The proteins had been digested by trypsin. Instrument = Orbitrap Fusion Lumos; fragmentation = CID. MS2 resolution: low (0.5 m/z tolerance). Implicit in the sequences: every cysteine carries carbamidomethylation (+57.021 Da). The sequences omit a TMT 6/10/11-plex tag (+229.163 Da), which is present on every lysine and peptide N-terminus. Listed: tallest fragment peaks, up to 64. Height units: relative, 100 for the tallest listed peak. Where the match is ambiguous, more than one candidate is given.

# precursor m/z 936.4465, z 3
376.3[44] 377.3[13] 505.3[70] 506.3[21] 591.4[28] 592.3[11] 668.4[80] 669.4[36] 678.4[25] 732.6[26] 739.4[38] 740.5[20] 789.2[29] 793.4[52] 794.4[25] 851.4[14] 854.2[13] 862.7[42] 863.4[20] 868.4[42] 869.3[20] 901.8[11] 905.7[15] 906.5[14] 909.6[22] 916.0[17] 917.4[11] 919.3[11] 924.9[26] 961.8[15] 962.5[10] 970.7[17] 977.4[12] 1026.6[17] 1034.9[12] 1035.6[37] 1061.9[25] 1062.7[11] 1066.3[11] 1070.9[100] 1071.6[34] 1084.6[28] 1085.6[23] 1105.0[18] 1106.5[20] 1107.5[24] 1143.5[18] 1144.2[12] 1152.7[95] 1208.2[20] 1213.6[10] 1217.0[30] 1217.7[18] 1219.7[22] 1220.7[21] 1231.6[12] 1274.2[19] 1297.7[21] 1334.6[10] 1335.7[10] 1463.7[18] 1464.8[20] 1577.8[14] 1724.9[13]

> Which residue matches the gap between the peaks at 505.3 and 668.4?
Taking the difference yields 163.1, in agreement with tyrosine (Y), residue mass 163.1.

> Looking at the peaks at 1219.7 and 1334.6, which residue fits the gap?
The match is aspartate (D): gap 114.9, residue mass 115.0.

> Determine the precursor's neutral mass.
2806.318 Da, where the mass equals 3 times (m/z − 1.00728).

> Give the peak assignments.
376.3 = y1 +K, 505.3 = y2 +E, 668.4 = y3 +Y, 739.4 = y4 +A, 868.4 = y5 +E, 1084.6 = y7 +SE, 1231.6 = y8 +M(ox), 916.0 = y13^2, 591.4 = b3 +M(ox)TL, 678.4 = b4 +S, 793.4 = b5 +D, 977.4 = b7 +PS, 1106.5 = b8 +E, 1219.7 = b9 +L, 1334.6 = b10 +D, 1463.7 = b11 +E, 732.6 = b11^2, 789.2 = b12^2 +L, 862.7 = b13^2 +M(ox), 970.7 = b15^2 +SE, 1034.9 = b16^2 +E, 1070.9 = b17^2 +A, 1213.6 = y8-H2O, 851.4 = y12^2 or y5-NH3, 506.3 = y2 isotope, 592.3 = b3 isotope, 669.4 = y3 isotope, 740.5 = y4 isotope, 794.4 = b5 isotope, 869.3 = y5 isotope, 1085.6 = y7 isotope, 1220.7 = b9 isotope, 1335.7 = b10 isotope, 1464.8 = b11 isotope

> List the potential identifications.
* M(ox)TLSDPSELDELM(ox)SEEAYEK (confidence 99%)

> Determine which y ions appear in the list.
y1, y2, y3, y4, y5, y7, y8 and y13.